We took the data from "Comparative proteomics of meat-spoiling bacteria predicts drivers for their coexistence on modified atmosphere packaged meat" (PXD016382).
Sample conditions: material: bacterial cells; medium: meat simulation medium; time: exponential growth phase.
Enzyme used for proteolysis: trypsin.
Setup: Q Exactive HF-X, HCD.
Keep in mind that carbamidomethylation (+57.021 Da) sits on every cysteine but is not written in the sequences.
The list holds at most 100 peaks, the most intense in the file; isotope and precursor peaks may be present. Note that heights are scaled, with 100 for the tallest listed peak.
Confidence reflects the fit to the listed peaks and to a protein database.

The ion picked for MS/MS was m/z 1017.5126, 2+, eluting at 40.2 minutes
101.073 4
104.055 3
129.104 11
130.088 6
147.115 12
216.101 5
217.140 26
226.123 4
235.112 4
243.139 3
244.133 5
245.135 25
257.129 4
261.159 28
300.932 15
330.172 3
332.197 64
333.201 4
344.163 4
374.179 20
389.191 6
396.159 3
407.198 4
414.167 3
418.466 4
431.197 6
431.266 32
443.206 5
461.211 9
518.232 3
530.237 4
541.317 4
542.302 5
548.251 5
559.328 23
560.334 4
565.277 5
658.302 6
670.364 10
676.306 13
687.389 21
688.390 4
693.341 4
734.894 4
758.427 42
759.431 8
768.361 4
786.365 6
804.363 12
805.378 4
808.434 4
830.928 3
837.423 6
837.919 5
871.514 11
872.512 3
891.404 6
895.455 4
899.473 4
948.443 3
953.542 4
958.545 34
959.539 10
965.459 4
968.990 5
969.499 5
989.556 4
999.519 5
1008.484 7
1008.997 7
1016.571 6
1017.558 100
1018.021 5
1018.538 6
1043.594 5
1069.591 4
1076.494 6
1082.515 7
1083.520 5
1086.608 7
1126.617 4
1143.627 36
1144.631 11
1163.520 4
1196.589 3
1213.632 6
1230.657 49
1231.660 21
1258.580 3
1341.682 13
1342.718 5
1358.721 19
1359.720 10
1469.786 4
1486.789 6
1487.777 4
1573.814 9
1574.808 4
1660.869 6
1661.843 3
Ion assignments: 101.073: imm Q; 104.055: imm M; 129.104: y1-18; 130.088: y1-17; 147.115: y1; 216.101: int. SQ; 217.140: a2; 243.139: int. LE; 244.133: y2-17; 245.135: b2; 257.129: int. QQ; 261.159: y2; 330.172: int. LES; 332.197: y3; 333.201: y3 M+1; 344.163: int. SQQ; 374.179: b3; 431.197: int. SSQQ; 431.266: y4; 443.206: b4-18; 461.211: b4; 530.237: b5-18; 542.302: y5-17; 548.251: b5; 559.328: y5; 560.334: y5 M+1; 658.302: b6-18; 670.364: y6-17; 676.306: b6; 687.389: y6; 688.390: y6 M+1; 734.894: y14-18^2; 758.427: y7; 759.431: y7 M+1; 786.365: b7-18; 804.363: b7; 830.928: y16^2; 871.514: y8; 872.512: y8 M+1; 891.404: b8; 895.455: y17^2; 958.545: y9; 1069.591: y10-17; 1076.494: b10; 1086.608: y10; 1143.627: y11; 1144.631: y11 M+1; 1163.520: b11; 1213.632: y12-17; 1230.657: y12; 1231.660: y12 M+1; 1258.580: b12-18; 1341.682: y13-17; 1358.721: y13; 1359.720: y13 M+1; 1486.789: y14; 1573.814: y15; 1574.808: y15 M+1
Peptide: MLESSQQSGQSLAQQVANK
Conf.: 0.99
Calculated mass: 2032.9848 Da; Cleavages seen: 17 of 18; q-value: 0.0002; Protein match: FadR/GntR family transcriptional regulator (RAK27_02880, A0AAW9JSP5); Position in protein: 1-19; Measured neutral mass: 2033.011 Da; Residues the ladder does not order: M1-L2